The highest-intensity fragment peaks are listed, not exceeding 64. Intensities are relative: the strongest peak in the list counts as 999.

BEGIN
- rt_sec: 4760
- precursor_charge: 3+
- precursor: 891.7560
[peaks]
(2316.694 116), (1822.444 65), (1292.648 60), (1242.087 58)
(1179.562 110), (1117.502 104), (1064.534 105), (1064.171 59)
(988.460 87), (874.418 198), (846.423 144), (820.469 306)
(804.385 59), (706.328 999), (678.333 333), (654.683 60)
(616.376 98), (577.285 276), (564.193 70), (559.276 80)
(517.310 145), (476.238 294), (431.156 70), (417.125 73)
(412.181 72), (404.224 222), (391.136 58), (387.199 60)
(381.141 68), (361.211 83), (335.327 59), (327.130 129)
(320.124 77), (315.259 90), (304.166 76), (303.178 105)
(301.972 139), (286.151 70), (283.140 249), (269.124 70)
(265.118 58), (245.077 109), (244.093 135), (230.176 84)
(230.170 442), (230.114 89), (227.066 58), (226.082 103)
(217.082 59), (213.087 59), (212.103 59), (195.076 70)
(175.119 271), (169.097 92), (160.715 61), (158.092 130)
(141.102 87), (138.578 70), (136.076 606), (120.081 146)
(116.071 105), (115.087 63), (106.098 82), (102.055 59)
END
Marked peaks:
ion	m/z
immonium E	102.06
immonium F	120.08
immonium Y	136.08
internal PA-CO	141.10
y_1-NH3	158.09
internal PA	169.10
y_1	175.12
internal TQ-H2O	212.10
internal DT	217.08
internal NE-H2O	226.08
internal DE-H2O	227.07
internal TQ	230.11
cleaved tag	230.17
internal NE	244.09
internal DE	245.08
internal TY	265.12
internal PAN	283.14
y_2-NH3	286.15
y_2	303.18
internal GFV	304.17
internal DGF	320.12
b_1	361.21
y_3-NH3	387.20
y_3	404.22
internal EPAN	412.18
internal DEDG	417.13
b_2	476.24
y_4	517.31
b_3-H2O	559.28
b_3	577.29
y_5	616.38
a_4	678.33
b_4	706.33
y_7	820.47
a_6	846.42
b_6	874.42
b_7	988.46
y_9	1064.53
b_8	1117.50
y_10	1179.56
y_11	1292.65
Suggested sequence: (tmt)-MDTEPANETYLDEDGFVITQR
Certainty: 99%
Modified residues: a TMT 6/10/11-plex tag on the N-terminus; Molecular formula: C112[13C]4H178N27[15N]O42S; Error: -0.6 ppm; Cleavages seen: 16 of 20

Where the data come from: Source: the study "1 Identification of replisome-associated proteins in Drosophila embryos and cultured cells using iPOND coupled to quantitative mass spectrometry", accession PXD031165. Biological source: Drosophila melanogaster. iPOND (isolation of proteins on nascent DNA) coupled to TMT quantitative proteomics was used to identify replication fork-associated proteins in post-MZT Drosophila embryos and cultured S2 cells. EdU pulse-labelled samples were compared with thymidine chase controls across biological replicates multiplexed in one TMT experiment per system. Experimental condition: material: whole embryos; time: 3-5 h after egg laying (post-MZT); extract: iPOND streptavidin pull-down of EdU-labelled nascent chromatin; multiplexed conditions: EdU pulse and thymidine chase replicates. Proteins were proteolysed with trypsin. Fragmentation: HCD.